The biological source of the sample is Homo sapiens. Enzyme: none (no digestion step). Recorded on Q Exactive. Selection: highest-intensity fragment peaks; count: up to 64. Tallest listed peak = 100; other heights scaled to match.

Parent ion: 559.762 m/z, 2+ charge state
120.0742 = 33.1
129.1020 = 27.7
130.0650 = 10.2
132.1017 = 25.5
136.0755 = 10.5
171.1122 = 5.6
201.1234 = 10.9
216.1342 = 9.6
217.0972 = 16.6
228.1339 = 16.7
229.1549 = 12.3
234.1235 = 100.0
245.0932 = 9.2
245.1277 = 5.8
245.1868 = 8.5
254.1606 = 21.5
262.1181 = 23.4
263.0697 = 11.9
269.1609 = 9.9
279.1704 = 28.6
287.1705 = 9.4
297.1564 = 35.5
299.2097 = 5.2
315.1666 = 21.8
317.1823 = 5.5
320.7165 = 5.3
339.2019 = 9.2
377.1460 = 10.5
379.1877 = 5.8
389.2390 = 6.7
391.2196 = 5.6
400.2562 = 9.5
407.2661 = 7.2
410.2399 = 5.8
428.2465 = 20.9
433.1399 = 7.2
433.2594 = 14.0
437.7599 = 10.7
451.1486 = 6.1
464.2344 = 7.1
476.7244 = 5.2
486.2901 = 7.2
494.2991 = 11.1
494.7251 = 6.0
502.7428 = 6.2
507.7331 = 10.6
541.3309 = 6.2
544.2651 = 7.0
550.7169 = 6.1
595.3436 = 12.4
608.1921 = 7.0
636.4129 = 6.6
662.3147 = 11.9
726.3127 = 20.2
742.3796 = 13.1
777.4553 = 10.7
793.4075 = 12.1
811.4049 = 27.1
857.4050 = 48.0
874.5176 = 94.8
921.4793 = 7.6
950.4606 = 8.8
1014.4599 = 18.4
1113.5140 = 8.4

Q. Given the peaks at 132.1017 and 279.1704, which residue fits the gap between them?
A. The residue matching the gap of 147.0687 is phenylalanine (F), residue mass 147.0684.

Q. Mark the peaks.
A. 132.1017 -> y1 +L, 279.1704 -> y2 +F, 407.2661 -> y3 +K, 494.2991 -> y4 +S, 595.3436 -> y5 +T, 742.3796 -> y6 +M[Oxidation], 857.4050 -> y7 +D, 502.7428 -> y8++ +F, 262.1181 -> b2 +NF, 377.1460 -> b3 +D, 793.4075 -> y7-CH4SO, 245.0932 -> b2-NH3, 234.1235 -> a2, 317.1823 -> internal TSK, 451.1486 -> internal DM[Oxidation]TS

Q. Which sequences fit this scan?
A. {"NFDM[Oxidation]TSKFL": 0.99}

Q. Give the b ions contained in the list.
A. b2 and b3.

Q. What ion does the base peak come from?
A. The peak at m/z 234.1235 is assigned to a2, which represents the first 2 residues (NF), charge 1+, minus CO.